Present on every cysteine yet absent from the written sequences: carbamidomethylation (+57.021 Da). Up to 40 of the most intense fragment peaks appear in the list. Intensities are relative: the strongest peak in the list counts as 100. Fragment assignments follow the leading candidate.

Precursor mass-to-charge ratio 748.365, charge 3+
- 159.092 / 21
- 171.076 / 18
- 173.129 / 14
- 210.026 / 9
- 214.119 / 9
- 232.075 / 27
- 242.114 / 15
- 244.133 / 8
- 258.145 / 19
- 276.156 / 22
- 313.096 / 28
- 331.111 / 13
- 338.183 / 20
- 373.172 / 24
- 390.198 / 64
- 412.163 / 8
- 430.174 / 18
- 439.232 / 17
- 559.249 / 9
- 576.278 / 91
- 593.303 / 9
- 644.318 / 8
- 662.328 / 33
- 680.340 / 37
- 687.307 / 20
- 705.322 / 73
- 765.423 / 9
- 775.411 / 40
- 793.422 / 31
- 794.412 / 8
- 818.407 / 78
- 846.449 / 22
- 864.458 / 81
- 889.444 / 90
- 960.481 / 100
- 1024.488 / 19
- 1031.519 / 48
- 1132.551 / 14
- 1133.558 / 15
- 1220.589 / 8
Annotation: 276.156 y2 +EK, 390.198 y3 +N, 576.278 y4 +W, 705.322 y5 +E, 818.407 y6 +L, 889.444 y7 +A, 960.481 y8 +A, 1031.519 y9 +A, 338.183 b3 +TVH, 439.232 b4 +T, 593.303 b6 +GP, 680.340 b7 +S, 793.422 b8 +I, 864.458 b9 +A, 1024.488 b10 +C, 258.145 y2-H2O, 373.172 y3-NH3, 559.249 y4-NH3, 687.307 y5-H2O, 662.328 b7-H2O, 775.411 b8-H2O, 846.449 b9-H2O, 173.129 a2, 765.423 a8, 214.119 int AAA, 232.075 int AC, 242.114 int GPS, 412.163 int EWN-H2O, 430.174 int EWN, 159.092 imm. W
ID: TVHTGPSIACSTAAALEWNEK - firm
Elemental formula: C96H151N27O33S | Monoisotopic mass: 2242.0688 Da | Bond coverage: 15 of 20 | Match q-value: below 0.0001 | Measured neutral mass: 2242.073 Da

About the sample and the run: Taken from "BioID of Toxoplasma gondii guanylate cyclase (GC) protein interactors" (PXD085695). The origin of the sample is Toxoplasma gondii RH. Tachyzoites grown in HFF with 160 µM biotin for 18 h, lysed in RIPA; streptavidin magnetic bead capture, stringent washes, on-bead trypsin digestion; nanoLC-MS/MS on CSH C18 (2 h gradient), Q Exactive HF. Sample conditions: strain: RH; material: tachyzoites (purified from human foreskin fibroblasts); treatment: biotin 160 µM; time: 18 h; medium: D10 medium on human foreskin fibroblasts; extract: streptavidin pull-down of biotinylated proteins, on-bead trypsin digest. The proteins underwent trypsin digestion.